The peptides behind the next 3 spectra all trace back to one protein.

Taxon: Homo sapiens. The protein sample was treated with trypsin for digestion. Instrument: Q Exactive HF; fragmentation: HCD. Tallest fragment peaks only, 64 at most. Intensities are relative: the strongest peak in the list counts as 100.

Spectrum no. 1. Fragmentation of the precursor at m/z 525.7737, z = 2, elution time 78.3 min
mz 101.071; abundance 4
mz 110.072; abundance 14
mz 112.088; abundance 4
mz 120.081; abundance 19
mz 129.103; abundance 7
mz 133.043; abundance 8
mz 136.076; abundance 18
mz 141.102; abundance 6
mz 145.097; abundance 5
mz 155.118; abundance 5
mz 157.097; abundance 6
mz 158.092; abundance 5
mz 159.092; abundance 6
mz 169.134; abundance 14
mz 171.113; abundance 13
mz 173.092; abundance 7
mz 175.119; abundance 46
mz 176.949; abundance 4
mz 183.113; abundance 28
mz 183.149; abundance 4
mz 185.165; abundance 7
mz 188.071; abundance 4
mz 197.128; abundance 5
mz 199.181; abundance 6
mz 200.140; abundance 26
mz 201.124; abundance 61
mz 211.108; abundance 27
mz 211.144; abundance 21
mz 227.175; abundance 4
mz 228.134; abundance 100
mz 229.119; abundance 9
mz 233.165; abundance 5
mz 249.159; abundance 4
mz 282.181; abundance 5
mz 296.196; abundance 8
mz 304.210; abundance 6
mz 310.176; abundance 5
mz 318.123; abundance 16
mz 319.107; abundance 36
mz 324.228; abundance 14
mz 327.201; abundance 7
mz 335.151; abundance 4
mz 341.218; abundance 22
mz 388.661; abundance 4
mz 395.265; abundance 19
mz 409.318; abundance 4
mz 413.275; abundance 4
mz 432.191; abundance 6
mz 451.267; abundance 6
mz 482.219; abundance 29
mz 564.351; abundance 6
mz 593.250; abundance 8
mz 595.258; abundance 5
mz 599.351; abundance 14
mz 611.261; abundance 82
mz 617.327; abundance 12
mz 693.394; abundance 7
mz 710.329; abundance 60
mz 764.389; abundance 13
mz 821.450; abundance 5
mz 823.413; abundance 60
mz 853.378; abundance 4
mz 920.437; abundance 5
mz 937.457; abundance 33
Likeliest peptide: INLVEFC(cam)R
Confidence in the match: almost certain
Explained peaks: y1 at 175.12, y2 at 335.15, y3 at 482.22, y4 at 611.26, y5 at 710.33, y6 at 823.41, y7 at 937.46, b2 at 228.13, b3 at 341.22, y1-NH3 at 158.09, y2-NH3 at 318.12, y4-H2O at 593.25, y7-NH3 at 920.44, b2-NH3 at 211.11, a2 at 200.14, int. VE-CO at 201.12, int. VE at 229.12, int. NLV at 327.20, R-NH3 immonium at 112.09, F immonium at 120.08, C(cam) immonium at 133.04

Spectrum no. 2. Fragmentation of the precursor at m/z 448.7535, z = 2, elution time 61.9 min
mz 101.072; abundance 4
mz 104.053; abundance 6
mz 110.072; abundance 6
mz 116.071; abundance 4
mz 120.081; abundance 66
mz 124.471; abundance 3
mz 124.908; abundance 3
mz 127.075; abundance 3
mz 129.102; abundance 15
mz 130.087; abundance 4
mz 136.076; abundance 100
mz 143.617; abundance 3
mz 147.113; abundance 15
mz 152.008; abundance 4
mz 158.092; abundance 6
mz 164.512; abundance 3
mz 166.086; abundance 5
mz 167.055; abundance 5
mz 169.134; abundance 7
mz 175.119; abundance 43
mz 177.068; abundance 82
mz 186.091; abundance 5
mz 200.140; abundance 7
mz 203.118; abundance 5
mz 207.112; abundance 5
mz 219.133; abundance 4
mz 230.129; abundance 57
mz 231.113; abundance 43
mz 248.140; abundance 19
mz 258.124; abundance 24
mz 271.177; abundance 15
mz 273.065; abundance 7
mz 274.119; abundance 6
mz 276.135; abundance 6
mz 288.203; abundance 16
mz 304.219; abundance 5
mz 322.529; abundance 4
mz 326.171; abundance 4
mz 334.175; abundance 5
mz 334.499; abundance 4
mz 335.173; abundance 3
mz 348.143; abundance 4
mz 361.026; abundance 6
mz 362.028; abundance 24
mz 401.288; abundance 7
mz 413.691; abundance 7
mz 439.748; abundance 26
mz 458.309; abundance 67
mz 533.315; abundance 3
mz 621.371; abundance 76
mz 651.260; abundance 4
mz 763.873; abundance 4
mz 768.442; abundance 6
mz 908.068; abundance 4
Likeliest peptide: QFYGIIR
Confidence in the match: almost certain
Explained peaks: y1 at 175.12, y2 at 288.20, y3 at 401.29, y4 at 458.31, y5 at 621.37, y6 at 768.44, b2 at 276.14, y1-NH3 at 158.09, y2-NH3 at 271.18, b2-H2O at 258.12, a1 at 101.07, a2 at 248.14, precursor-H2O^2 at 439.75, int. YGI at 334.18, F immonium at 120.08, Y immonium at 136.08

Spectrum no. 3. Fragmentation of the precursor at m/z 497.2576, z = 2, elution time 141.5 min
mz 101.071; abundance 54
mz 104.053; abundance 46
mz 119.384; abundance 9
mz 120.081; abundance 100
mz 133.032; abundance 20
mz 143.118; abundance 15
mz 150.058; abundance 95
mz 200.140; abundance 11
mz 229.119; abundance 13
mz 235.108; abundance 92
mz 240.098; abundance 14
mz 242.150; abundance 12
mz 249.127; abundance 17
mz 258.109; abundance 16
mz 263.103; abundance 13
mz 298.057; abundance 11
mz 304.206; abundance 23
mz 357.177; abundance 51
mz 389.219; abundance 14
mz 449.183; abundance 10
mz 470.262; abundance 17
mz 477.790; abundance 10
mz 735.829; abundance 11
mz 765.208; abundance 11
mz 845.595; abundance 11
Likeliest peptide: VEQLFQVM
Confidence in the match: almost certain
Explained peaks: y1 at 150.06, y2 at 249.13, b2 at 229.12, b3 at 357.18, b4 at 470.26, int. EQ-H2O at 240.10, int. QL at 242.15, int. EQ at 258.11, int. QLF at 389.22, Q immonium at 101.07, M immonium at 104.05, F immonium at 120.08

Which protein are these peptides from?
DNA-dependent protein kinase catalytic subunit (PRKDC, P78527).